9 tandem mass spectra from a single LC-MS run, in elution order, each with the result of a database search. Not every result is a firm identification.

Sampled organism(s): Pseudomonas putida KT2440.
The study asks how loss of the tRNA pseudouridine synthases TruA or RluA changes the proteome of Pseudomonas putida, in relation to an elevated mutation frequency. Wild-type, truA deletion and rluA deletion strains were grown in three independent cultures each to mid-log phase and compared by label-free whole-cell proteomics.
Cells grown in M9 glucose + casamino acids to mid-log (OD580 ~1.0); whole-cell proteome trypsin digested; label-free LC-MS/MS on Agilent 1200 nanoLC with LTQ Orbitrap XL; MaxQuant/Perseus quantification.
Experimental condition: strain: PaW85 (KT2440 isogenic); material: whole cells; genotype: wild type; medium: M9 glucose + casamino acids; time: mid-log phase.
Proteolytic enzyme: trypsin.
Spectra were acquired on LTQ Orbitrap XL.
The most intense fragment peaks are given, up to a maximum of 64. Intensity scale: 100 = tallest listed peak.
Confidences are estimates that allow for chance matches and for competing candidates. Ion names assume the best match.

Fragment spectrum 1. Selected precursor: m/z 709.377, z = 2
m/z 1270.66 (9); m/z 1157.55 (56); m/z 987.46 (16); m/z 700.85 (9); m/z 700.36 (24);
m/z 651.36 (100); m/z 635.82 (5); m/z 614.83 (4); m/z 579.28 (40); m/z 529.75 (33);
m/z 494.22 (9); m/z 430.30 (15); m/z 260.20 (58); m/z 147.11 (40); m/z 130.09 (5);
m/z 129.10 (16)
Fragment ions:
147.11	y1 +K
260.20	y2 +I
430.30	y4 +AV
651.36	y12++
987.46	b9
494.22	b9++
529.75	b10++ +A
1157.55	b11 +V
579.28	b11++
635.82	b12++ +I
129.10	y1-H2O
130.09	y1-NH3
700.36	parent-NH3++
Rank 1: DKRGETANDAVIK via the M+1 peak
Confidence: good
Modifications: none | Theoretical neutral mass: 1415.7369 Da

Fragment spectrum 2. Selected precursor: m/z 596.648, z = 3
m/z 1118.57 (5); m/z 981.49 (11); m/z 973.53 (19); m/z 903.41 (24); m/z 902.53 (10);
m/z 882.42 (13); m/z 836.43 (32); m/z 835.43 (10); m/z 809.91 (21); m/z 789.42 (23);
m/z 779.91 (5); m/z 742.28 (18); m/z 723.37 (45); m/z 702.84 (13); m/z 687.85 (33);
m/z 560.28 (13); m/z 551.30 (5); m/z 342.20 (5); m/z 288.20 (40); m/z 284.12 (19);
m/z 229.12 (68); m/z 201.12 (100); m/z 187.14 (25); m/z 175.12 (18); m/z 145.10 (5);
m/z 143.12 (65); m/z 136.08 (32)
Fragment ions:
175.12	y1 +R
789.42	y6
973.53	y8 +AI
551.30	y10++ +GA
687.85	y13++ +GTD
723.37	y14++ +A
779.91	y15++ +L
229.12	b2 +DL
342.20	b3 +L
201.12	a2
Rank 1: DLLAGTDGAAIEQQTKR via the M+1 peak
Confidence: good
Modifications: none | Theoretical neutral mass: 1785.9221 Da

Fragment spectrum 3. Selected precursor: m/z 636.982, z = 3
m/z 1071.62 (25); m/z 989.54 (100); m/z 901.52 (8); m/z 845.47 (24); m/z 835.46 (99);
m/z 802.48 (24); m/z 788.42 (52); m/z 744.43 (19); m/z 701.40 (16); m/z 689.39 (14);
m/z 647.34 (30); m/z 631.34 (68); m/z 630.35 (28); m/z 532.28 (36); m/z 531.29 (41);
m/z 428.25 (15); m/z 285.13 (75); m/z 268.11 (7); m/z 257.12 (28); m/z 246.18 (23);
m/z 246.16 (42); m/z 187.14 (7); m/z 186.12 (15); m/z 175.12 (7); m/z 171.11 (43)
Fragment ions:
246.18	y2 +VK
532.28	y5 +NGD
631.34	y6 +V
744.43	y7 +L
845.47	y8 +T
257.12	b3 +AAN
Rank 1: AANVGETTMSTTLVNGDVK via the M+1 peak
Confidence: good
Modifications: none | Theoretical neutral mass: 1906.9306 Da

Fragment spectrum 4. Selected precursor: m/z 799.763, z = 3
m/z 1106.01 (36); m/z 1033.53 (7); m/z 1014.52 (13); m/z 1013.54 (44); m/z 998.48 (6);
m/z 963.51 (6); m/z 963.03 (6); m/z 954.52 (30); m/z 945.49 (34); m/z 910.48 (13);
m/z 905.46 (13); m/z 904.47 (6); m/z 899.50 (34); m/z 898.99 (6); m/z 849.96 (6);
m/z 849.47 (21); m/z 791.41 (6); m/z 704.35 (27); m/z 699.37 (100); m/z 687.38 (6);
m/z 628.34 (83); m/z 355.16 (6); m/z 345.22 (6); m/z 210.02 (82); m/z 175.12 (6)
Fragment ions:
175.12	y1 +R
345.22	y3 +VA
628.34	y6 +PAD
1013.54	y10
898.99	y17++
963.03	y18++ +Q
699.37	b7
899.50	b9 +TV
849.47	b16++
954.52	y18-NH3++
355.16	b4-H2O
791.41	b15-NH3++
Rank 1: VGESVQVTVEKNINTVAPADVAR via the M+1 peak
Confidence: good
Modifications: none | Theoretical neutral mass: 2395.2707 Da

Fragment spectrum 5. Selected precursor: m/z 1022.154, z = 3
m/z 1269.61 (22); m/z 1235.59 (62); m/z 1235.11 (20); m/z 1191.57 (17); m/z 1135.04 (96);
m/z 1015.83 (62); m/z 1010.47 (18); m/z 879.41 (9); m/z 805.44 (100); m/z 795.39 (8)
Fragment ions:
879.41	y15++
1135.04	y20++
1191.57	y21++ +L
1235.11	y22++ +S
795.39	b7
1015.83	parent-H2O+++
Rank 1: ELTNHSLPEIGDMFGGRDHTTVLHAC[+57.0215]R via the M+1 peak
Confidence: tentative

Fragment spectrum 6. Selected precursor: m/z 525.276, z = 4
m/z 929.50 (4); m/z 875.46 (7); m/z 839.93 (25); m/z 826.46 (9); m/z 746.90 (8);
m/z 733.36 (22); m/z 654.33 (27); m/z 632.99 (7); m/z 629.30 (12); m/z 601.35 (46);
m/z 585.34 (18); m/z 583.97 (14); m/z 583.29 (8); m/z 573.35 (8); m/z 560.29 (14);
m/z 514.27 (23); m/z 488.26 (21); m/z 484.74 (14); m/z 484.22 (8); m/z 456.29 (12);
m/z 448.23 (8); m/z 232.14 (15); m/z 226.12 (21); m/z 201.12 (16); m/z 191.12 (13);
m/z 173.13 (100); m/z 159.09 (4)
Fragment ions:
514.27	y4
629.30	y5 +D
484.74	y8++ +PEL
746.90	y13++
839.93	y14++ +W
560.29	y14+++
875.46	y15++ +A
583.97	y15+++
632.99	y16+++ +F
201.12	b2 +SL
173.13	a2
159.09	imm. W
Rank 1: SLFAWLRPSAPELDHTTR via the M+1 peak
Confidence: good
Modifications: none | Theoretical neutral mass: 2096.0803 Da

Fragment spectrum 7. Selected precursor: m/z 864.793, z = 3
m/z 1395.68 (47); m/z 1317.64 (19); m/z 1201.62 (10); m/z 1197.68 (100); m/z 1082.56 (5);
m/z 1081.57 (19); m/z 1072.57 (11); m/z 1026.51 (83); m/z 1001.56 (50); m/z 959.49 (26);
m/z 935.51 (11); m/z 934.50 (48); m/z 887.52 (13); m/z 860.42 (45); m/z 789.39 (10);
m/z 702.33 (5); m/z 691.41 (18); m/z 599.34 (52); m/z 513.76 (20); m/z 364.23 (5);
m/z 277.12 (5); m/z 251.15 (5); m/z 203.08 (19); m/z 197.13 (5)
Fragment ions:
887.52	y9
1001.56	y10 +N
1197.68	y12 +PV
599.34	y12++
251.15	b2 +LH
364.23	b3 +L
691.41	b6 +VDL
934.50	b9 +N[+0.9840]GA
1081.57	b10 +F
1395.68	b13 +EGQ
197.13	int PV
277.12	int FE
Rank 1: LHLVDLN[+0.9840]GAFEGQPVNGEVVTAIAK
Confidence: good
Modifications: deamidation on N7 | Theoretical neutral mass: 2591.3595 Da

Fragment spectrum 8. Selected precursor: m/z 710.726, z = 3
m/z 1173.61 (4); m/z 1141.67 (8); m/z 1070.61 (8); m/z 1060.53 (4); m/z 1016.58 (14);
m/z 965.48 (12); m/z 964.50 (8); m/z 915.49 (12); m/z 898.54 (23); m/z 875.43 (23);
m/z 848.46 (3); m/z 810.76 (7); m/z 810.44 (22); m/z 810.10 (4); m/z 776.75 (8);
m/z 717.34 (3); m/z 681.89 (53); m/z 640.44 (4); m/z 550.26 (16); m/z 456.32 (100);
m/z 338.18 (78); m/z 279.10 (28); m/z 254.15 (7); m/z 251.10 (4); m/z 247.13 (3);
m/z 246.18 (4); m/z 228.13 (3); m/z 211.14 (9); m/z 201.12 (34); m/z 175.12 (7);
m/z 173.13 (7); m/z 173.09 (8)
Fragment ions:
246.18	y2 +VK
456.32	y4 +PL
640.44	y6 +AI
898.54	y9 +GNS
1070.61	y11 +TA
1141.67	y12 +A
279.10	b2 +YD
875.43	b9
251.10	a2
228.13	int VGA
Rank 1: YDVGALANAIATAGNSAIPLVK via the M+1 peak
Confidence: good
Modifications: none | Theoretical neutral mass: 2128.1528 Da

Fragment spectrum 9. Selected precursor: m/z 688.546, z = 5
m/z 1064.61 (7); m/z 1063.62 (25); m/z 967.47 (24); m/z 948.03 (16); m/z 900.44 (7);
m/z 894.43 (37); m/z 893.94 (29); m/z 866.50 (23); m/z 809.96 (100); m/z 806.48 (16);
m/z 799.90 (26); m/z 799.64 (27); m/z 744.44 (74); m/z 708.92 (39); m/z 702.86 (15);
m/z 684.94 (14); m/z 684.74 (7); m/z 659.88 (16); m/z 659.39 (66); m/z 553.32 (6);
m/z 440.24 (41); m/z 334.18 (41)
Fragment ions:
440.24	y3 +HQR
553.32	y4 +L
702.86	y12++
893.94	b15++
967.47	b16++ +F
684.74	parent-NH3^5
684.94	parent-NH3^5 M+1
Rank 1: EIPVDDRERAEFITDFVASHLDAAWLHQR via the M+2 peak
Confidence: tentative